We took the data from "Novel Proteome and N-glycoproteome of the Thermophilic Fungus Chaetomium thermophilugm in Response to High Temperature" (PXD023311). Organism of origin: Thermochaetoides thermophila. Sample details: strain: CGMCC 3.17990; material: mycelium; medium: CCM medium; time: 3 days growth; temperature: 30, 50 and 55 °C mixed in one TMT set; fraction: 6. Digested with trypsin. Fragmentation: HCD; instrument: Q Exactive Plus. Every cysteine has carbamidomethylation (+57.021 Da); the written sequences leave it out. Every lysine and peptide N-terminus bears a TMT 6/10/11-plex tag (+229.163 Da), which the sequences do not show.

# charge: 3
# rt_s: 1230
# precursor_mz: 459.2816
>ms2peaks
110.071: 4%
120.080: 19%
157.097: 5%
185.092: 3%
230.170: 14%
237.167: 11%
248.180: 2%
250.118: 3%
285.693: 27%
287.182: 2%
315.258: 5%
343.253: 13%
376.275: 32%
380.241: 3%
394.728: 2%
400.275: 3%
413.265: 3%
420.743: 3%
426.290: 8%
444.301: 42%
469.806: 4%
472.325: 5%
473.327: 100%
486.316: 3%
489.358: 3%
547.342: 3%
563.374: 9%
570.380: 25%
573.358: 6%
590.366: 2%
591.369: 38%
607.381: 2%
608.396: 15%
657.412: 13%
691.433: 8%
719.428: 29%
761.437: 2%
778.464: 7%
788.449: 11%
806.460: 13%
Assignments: 473.33 is y2, 444.30 is b2, 591.37 is b3, 376.28 is y1, 719.43 is b4, 285.69 is y3 2+, 570.38 is y3, 120.08 is Imm-F, 230.17 is intact tag, 657.41 is y4, 343.25 is b1, 806.46 is b5, 237.17 is y2 2+, 788.45 is b5-H2O, 563.37 is a3, 691.43 is a4, 426.29 is b2-H2O, 778.46 is a5, 573.36 is b3-H2O, 157.10 is SP-CO internal, 315.26 is a1, 185.09 is SP internal
Plausible peptides:
* ITFQSPPK (prob. 99%)
Cleavages seen: 7 of 7 | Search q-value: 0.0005 | Source protein: Putative GTP-binding protein (CTHT_0028660, G0S7S6) | Protein positions: 191-198 | Precursor neutral mass: 1374.823 Da | Order not fixed by the main ion series: none